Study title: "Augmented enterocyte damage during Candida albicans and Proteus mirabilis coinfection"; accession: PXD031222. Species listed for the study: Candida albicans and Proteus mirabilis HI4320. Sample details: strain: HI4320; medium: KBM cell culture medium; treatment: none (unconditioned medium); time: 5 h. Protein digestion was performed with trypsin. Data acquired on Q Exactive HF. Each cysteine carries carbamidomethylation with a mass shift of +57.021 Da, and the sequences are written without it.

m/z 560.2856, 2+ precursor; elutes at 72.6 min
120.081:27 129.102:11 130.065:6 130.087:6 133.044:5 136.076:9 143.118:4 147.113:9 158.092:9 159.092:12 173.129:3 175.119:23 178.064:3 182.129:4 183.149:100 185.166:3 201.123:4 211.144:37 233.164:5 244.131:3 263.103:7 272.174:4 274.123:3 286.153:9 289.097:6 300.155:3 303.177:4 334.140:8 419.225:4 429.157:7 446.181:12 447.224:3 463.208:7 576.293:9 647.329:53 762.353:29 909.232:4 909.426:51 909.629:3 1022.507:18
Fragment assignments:
| m/z | ion |
|---|---|
| 175.119 | y1 +R |
| 303.177 | y2 +Q |
| 463.208 | y3 +C |
| 576.293 | y4 +L |
| 647.329 | y5 +A |
| 762.353 | y6 +D |
| 909.426 | y7 +F |
| 1022.507 | y8 +L |
| 211.144 | b2 +PL |
| 158.092 | y1-NH3 |
| 286.153 | y2-NH3 |
| 446.181 | y3-NH3 |
| 183.149 | a2 |
| 263.103 | FD internal |
| 274.123 | LC internal |
| 289.097 | CQ internal |
| 300.155 | DAL internal |
| 334.140 | FDA internal |
| 447.224 | LFDA internal |
| 120.081 | immonium F |
| 133.044 | immonium C(cam) |
Peptide: PLFDALCQR
Chance of being right: 0.99
Modified residues: only the fixed ones
Formula: C49H78N14O14S
Theoretical neutral mass: 1118.5543 Da
Intensity explained: 81%
Bond coverage: 8 of 8
Protein's organism: Proteus mirabilis
Neutral mass: 1118.557 Da
Peptide ends: one end was not made by the enzyme
Order not shown by the fragments: none